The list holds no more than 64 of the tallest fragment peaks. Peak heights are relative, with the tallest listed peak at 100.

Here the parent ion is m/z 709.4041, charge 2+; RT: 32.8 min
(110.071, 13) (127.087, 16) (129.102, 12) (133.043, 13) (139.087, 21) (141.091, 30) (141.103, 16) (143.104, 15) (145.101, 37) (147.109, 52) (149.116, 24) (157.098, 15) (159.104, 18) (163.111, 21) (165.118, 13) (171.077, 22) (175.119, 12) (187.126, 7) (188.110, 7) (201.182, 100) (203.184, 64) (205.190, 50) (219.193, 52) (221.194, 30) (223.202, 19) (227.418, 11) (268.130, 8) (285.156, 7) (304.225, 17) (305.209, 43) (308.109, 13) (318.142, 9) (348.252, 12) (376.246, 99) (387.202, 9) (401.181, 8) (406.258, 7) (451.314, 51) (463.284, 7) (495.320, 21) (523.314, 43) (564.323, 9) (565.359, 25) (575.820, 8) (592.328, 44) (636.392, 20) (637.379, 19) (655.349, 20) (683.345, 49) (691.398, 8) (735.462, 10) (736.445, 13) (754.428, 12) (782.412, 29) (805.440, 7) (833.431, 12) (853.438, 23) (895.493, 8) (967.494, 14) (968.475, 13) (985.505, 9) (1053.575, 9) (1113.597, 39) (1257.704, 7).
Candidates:
  (itraq8)-AFC(cam)VANK(itraq8)	99%
PTMs: an iTRAQ 8-plex tag on the N-terminus, carbamidomethylation on C3 and an iTRAQ 8-plex tag on K7; Formula: C49[13C]14H104N16[15N]2O16S; Precursor mass error: -5.1 ppm; Matched intensity: 32%; Backbone bonds with an ion: 6 of 6; Observed mass: 1416.794 Da; Residues whose order the peaks leave open: none
Matched peaks: 451.314 [y1+]; 565.359 [y2+]; 636.392 [y3+]; 735.462 [y4+]; 895.493 [y5+]; 376.246 [b1+]; 523.314 [b2+]; 683.345 [b3+]; 782.412 [b4+]; 967.494 [b6+]; 348.252 [a1+]; 495.320 [a2+]; 655.349 [a3+]; 285.156 [internal VAN]; 133.043 [Imm-C(cam)]; 305.209 [whole tag]

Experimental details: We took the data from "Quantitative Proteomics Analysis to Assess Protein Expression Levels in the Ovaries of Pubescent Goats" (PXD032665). organism=Capra hircus. Sample conditions: strain: Anhui white goat; material: ovary; itraq mix: prepubertal and pubertal ovaries. Digest: trypsin. Spectra were acquired on Q Exactive HF.